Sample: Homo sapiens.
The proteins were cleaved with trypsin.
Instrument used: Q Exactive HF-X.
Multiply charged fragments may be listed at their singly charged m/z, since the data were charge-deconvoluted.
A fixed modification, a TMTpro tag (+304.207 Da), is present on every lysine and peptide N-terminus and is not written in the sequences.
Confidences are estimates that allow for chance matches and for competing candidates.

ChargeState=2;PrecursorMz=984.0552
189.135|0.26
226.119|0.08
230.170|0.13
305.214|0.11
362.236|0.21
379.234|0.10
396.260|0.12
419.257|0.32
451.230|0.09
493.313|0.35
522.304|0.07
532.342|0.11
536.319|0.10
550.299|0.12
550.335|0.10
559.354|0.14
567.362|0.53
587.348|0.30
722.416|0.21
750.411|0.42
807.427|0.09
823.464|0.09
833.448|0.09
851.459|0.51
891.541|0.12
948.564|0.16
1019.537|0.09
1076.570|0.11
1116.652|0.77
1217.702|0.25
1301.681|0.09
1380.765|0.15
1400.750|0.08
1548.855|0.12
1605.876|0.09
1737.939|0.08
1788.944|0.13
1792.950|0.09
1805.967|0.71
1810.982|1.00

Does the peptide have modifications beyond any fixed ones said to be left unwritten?
Modified: yes (methylation on R17).

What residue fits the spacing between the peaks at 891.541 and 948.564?
The residue mass of glycine (G) is 57.021, which matches the gap of 57.023.

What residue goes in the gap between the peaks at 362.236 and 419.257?
Here the gap is 57.021, a match for glycine (G) with its residue mass of 57.021.

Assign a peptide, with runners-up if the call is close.
GGPAYTPAGPQVPPLAR(me) (90%)

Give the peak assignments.
189.135 = y1+ | 567.362 = y5+ | 891.541 = y8+ | 948.564 = y9+ | 1116.652 = y11+ | 1217.702 = y12+ | 1380.765 = y13+ | 1548.855 = y15+ | 1605.876 = y16+ | 362.236 = b1+ | 419.257 = b2+ | 587.348 = b4+ | 750.411 = b5+ | 851.459 = b6+ | 1076.570 = b9+ | 1301.681 = b11+ | 1400.750 = b12+ | 550.335 = y5-NH3+ | 833.448 = b6-H2O+ | 559.354 = a4+ | 722.416 = a5+ | 823.464 = a6+ | 226.119 = internal PQ | 379.234 = internal PPLA | 451.230 = internal PAGPQ | 550.299 = internal PAGPQV | 305.214 = whole tag

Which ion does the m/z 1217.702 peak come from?
What appears at m/z 1217.702 is y12+, namely the last 12 residues (TPAGPQVPPLAR), charge 1+.